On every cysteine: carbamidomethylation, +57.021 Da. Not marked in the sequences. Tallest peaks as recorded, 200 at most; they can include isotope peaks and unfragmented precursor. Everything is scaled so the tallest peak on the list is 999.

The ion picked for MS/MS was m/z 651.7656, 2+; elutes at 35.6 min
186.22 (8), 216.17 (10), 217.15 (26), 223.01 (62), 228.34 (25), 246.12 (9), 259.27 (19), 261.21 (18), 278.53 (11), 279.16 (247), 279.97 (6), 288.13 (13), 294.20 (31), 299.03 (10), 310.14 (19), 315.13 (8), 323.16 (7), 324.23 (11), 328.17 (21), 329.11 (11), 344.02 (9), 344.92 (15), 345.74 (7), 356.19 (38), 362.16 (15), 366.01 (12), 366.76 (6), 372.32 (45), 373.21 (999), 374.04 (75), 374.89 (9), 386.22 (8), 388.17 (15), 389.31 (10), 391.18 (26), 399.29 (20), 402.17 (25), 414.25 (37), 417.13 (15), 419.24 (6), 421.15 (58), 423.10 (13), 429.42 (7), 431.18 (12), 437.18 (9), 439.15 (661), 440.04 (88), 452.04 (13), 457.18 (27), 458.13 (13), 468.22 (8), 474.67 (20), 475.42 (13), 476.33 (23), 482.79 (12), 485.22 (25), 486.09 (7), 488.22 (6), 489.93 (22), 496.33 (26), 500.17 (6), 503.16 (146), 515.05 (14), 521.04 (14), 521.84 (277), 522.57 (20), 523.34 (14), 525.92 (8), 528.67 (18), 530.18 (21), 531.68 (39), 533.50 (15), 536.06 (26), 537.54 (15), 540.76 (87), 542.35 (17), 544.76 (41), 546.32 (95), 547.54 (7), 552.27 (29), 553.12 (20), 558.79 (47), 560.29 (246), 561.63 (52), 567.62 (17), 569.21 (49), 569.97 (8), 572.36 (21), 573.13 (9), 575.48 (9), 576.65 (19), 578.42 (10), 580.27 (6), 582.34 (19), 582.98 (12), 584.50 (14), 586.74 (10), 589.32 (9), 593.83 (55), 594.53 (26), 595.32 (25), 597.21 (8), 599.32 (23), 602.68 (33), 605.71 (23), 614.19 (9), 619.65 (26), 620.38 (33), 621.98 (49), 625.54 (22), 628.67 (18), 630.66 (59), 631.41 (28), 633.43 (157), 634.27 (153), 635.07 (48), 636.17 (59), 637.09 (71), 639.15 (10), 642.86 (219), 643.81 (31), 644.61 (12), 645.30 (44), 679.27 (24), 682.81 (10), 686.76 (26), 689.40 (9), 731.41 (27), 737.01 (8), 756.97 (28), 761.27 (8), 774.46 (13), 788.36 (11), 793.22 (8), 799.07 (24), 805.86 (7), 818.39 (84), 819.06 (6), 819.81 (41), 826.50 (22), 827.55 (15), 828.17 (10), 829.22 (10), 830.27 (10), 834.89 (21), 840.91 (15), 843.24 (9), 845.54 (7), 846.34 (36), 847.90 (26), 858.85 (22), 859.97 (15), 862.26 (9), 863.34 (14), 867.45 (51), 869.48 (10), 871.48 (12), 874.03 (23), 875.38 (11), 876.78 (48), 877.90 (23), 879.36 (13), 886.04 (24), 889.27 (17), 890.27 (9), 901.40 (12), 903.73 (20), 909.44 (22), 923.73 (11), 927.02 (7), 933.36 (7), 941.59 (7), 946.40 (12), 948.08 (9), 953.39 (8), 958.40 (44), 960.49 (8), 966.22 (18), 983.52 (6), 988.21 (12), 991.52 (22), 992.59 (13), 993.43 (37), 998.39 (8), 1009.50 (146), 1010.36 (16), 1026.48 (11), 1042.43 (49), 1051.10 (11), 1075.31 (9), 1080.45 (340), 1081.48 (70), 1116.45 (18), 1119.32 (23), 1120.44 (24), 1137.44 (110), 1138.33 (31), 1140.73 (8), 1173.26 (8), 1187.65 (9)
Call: NTERDDDYAGF (99%)
Formula: C54H75N15O23; Monoisotopic mass: 1301.5160 Da; Precursor error: +0.5 ppm; Backbone bonds with an ion: 6 of 10; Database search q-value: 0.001; Protein: Thrombospondin-1 (THBS1, P07996); Residues: 1015-1025; Protein's organism: Homo sapiens; Neutral mass: 1301.517 Da; Termini: one end was not made by the enzyme
Peak identities: y2 223.01, y3 294.20, y4 457.18, y5 572.36, y8 958.40, b6 731.41, b7 846.34, b8 1009.50, b9 1080.45, b9++ 540.76, b10 1137.44, y4-H2O 439.15, b3-NH3 328.17, b5-NH3 599.32, b10-NH3 1120.44, b10-H2O++ 560.29, a7 818.39, p-H2O++ 642.86, y4-H2O iso1 440.04, b8 iso1 1010.36, b9 iso1 1081.48, b10 iso1 1138.33

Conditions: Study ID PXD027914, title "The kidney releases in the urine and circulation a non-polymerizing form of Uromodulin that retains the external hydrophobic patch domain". This sample is of Homo sapiens origin. Digestion protease: chymotrypsin. Acquired with CID fragmentation. Expect fragment mass errors of up to 0.5 m/z.